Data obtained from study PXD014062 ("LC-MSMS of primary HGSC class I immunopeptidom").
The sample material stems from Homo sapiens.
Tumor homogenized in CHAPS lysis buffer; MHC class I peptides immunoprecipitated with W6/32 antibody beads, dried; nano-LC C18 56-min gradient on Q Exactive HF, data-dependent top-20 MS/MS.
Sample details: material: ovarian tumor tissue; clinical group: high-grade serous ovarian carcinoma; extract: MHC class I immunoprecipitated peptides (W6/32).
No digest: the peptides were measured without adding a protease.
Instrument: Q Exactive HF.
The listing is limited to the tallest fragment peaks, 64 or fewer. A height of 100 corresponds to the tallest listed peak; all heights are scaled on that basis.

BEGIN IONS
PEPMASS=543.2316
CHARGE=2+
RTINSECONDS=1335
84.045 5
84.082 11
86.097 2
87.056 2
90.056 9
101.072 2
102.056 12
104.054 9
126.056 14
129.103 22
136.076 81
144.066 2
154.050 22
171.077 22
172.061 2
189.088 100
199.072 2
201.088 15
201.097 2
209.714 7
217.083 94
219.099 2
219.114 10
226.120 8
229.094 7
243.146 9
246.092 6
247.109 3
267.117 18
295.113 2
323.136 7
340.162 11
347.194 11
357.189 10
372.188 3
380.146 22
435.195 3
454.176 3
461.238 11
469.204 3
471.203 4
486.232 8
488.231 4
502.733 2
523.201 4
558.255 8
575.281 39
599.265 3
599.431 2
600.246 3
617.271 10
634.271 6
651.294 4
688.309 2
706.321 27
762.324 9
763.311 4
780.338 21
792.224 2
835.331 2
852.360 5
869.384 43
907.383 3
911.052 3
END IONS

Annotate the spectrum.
{"90.056": "y1", "219.099": "y2", "347.194": "y3", "461.238": "y4", "575.281": "y5", "706.321": "y6", "869.384": "y7", "435.195": "y7²⁺", "217.083": "b2", "380.146": "b3", "201.088": "y2-H2O", "558.255": "y5-NH3", "688.309": "y6-H2O", "852.360": "y7-NH3", "199.072": "b2-H2O", "189.088": "a2", "201.097": "int NN-CO", "229.094": "int NN", "243.146": "int NK", "246.092": "int MN", "267.117": "int YM-CO", "295.113": "int YM", "357.189": "int NNK", "372.188": "int NKE", "486.232": "int NNKE", "488.231": "int MNNK", "523.201": "int YMNN", "84.045": "imm(E-H2O)", "84.082": "imm(K-NH3)", "87.056": "imm(N)", "102.056": "imm(E)", "104.054": "imm(M)", "136.076": "imm(Y)"}

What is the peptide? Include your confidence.
SEYMNNKEA
Confidence: 0.99